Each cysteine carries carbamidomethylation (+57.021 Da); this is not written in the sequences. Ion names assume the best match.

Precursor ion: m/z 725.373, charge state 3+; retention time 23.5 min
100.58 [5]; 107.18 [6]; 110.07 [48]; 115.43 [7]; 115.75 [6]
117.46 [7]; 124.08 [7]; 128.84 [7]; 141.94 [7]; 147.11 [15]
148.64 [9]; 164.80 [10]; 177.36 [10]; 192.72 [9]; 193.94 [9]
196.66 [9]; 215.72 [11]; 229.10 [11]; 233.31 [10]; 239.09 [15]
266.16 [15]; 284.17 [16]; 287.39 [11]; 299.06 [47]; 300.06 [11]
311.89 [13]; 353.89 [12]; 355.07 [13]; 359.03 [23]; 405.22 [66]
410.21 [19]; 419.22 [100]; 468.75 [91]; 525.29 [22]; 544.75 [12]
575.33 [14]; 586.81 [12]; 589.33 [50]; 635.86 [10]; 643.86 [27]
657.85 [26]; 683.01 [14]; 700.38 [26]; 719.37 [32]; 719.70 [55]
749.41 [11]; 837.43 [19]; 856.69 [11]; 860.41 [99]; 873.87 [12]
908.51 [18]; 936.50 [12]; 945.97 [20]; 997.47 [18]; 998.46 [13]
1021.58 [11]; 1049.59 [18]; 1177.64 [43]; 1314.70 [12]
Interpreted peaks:
y1: 147.11
y2: 284.17
y8: 860.41
y9: 997.47
b7: 700.38
b8: 837.43
b8²⁺: 419.22
b9: 936.50
b9²⁺: 468.75
b10: 1049.59
b10²⁺: 525.29
b11: 1177.64
b11²⁺: 589.33
b12: 1314.70
b12²⁺: 657.85
b18²⁺: 945.97
y2-H2O: 266.16
b8-H2O²⁺: 410.21
a9: 908.51
precursor-H2O³⁺: 719.37
precursor-NH3³⁺: 719.70
int(PM): 229.10
immonium H: 110.07
Match: GRINATSHVIQHPMYGAGHK
Confidence: 90%
Modified residues: none
Formula: C94H148N32O26S
Theoretical neutral mass: 2173.0963 Da
Intensity explained: 62%
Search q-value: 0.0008
Taxon: Homo sapiens
Precursor neutral mass: 2173.097 Da
Stretches of unproven order: G1-S7, P13-G18

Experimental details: Sample species: Homo sapiens. Purified dynactin crosslinked with BS3, acetone precipitated, reduced, alkylated, Lys-C/trypsin digested; crosslinks enriched by SCX or peptide SEC fractionation; nanoLC on 50 cm EASY-Spray column, Orbitrap Fusion Lumos data-dependent acquisition. Sample conditions: run type: fraction series; material: purified dynactin complex from brain; treatment: BS3 crosslinking; dose: 1.5 mM BS3; time: 2 hours crosslinking at 4 °C; extract: strong cation exchange crosslink enrichment; fraction: SCX fractions 24-27. Digestion enzyme: trypsin. MS used: Orbitrap Fusion Lumos.